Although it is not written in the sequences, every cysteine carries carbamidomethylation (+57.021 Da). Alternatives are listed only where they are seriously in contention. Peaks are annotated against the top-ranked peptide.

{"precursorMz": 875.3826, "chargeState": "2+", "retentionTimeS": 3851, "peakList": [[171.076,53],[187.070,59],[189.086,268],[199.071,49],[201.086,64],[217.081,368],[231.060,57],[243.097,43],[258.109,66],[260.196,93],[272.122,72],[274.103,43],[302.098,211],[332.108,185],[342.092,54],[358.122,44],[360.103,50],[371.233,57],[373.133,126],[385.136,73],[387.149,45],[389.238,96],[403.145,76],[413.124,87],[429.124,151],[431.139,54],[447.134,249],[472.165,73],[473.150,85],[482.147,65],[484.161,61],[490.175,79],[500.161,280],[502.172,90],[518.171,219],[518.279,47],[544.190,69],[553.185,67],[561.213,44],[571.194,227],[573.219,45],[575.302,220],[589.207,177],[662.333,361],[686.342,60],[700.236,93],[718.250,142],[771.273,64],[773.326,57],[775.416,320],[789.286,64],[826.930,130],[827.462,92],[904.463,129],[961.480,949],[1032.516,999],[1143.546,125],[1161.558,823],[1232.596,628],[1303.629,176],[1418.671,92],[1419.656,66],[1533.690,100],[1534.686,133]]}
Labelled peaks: {"y2": 260.196, "y3": 389.238, "y4": 518.279, "y5": 575.302, "y6": 662.333, "y7": 775.416, "y8": 904.463, "y9": 961.480, "y10": 1032.516, "y11": 1161.558, "y12": 1232.596, "y13": 1303.629, "y14": 1418.671, "y15": 1533.690, "b2": 217.081, "b3": 332.108, "b4": 447.134, "b5": 518.171, "b6": 589.207, "b7": 718.250, "b8": 789.286, "y11-H2O": 1143.546, "b2-H2O": 199.071, "b4-H2O": 429.124, "b5-H2O": 500.161, "b6-H2O": 571.194, "b7-H2O": 700.236, "b8-H2O": 771.273, "a2": 189.086, "a5": 490.175, "a6": 561.213, "int DA": 187.070, "int AE": 201.086, "int DD": 231.060, "int DAA": 258.109, "int AAE": 272.122, "int SGE": 274.103, "int DDA": 302.098, "int EDD-H2O": 342.092, "int EDD": 360.103, "int DDAA": 373.133, "int DAAE": 387.149, "int SGEE": 403.145, "int EDDA": 431.139, "y15 isotope": 1534.686}
Proposed peptide: SEDDAAEAGELSGEELK
Probability correct: 99%
Next best: none in contention
Elemental formula: C70H112N18O34 | Monoisotopic mass: 1748.7588 Da | Error: -4.7 ppm | Intensity explained: 87% | Neutral mass: 1748.751 Da

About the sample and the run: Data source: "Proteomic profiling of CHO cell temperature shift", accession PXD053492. Species: Cricetulus griseus. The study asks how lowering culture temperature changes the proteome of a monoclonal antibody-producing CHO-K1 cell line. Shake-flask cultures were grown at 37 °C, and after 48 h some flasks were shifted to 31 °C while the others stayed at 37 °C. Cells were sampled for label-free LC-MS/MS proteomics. Experimental condition: strain: CHO-K1 (monoclonal antibody producing); material: cells; medium: SFM-II; treatment: temperature shift to 31 °C. For digestion, trypsin was used. Fragmentation was carried out by HCD, with Orbitrap Eclipse as the instrument.